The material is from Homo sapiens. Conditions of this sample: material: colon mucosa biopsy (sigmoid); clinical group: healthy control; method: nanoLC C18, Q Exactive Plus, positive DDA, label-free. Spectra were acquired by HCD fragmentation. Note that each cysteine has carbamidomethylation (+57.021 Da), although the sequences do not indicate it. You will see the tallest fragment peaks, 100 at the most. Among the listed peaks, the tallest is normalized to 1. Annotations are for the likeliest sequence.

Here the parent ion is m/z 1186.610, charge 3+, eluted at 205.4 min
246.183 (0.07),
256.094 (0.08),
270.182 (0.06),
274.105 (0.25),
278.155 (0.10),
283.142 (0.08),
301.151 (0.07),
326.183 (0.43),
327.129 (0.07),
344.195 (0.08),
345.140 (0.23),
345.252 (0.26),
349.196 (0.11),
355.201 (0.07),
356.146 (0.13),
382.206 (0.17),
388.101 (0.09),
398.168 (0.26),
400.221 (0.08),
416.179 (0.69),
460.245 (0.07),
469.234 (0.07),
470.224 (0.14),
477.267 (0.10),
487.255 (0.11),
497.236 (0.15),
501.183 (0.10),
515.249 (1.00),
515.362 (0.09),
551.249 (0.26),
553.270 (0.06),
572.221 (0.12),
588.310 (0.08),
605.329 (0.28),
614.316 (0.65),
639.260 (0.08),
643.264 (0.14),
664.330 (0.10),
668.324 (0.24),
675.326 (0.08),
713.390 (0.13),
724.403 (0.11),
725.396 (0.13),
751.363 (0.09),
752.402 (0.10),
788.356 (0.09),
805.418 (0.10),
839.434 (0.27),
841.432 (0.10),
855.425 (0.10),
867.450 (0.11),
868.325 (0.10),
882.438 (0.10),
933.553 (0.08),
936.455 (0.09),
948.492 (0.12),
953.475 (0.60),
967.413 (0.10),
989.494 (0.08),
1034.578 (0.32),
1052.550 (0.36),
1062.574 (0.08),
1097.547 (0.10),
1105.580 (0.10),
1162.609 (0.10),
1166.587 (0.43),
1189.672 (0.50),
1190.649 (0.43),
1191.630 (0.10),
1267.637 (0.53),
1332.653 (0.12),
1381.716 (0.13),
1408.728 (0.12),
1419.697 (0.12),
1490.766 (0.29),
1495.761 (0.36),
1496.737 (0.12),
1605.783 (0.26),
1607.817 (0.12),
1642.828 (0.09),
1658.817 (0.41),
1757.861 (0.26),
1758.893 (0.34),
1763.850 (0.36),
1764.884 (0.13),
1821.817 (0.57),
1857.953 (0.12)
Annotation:
- y4, 477.267
- y5 +Q, 605.329
- y6 +F, 752.402
- y7 +S, 839.434
- y8 +N, 953.475
- y9 +V, 1052.550
- y10 +N, 1166.587
- y11 +T, 1267.637
- y13 +DI, 1495.761
- y14 +Y, 1658.817
- y15 +V, 1757.861
- y4-17, 460.245
- y5-17, 588.310
- y8-17, 936.455
- y20-17(2+), 1105.580
- VAV internal, 270.182
- VNS-18 internal, 283.142
- VNS internal, 301.151
Matches:
- (+43.01)-RSLIPSYIRDSTVAVVVYDITNVNSFQQTTK, probability 0.90
Molecular formula: C157H253N43O51; Theoretical neutral mass: 3556.8526 Da; Matched intensity: 25%; Bonds covered: 11 of 30; Protein: Ras-related protein Rab-6A (RAB6A, P20340); Location: 76-106; Protein's organism: Homo sapiens; Order not fixed by the main ion series: R1-V16, D19-I20, Q28-K31